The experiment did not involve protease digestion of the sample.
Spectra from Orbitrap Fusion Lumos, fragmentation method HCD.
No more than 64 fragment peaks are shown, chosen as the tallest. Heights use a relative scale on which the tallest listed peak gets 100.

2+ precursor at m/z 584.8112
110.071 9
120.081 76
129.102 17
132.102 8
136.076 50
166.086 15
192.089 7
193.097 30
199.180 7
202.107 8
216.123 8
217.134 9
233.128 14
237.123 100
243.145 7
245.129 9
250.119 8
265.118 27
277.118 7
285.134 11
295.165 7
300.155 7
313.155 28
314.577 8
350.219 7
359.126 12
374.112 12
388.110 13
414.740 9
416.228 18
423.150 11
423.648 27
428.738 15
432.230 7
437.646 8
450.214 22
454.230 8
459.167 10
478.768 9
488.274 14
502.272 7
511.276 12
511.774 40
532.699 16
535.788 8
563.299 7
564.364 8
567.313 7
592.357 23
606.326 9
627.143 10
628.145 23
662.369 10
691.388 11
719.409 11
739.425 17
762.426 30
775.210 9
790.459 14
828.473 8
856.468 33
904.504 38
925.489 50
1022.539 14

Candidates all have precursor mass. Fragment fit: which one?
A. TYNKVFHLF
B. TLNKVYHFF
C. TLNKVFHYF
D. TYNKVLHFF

D. Matches (b and y ions) = 9 for A, 7 for B, 2 for C and 13 for D.

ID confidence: high, 99%
Peaks accounted for:
* 166.086 = y1
* 313.155 = y2
* 450.214 = y3
* 563.299 = y4
* 662.369 = y5
* 790.459 = y6
* 904.504 = y7
* 265.118 = b2
* 606.326 = b5
* 719.409 = b6
* 856.468 = b7
* 428.738 = b7^2
* 502.272 = b8^2
* 245.129 = b4-H2O^2
* 237.123 = a2
* 828.473 = a7
* 243.145 = int(NK)
* 285.134 = int(HF)
* 350.219 = int(VLH)
* 110.071 = immonium H
* 120.081 = immonium F
* 136.076 = immonium Y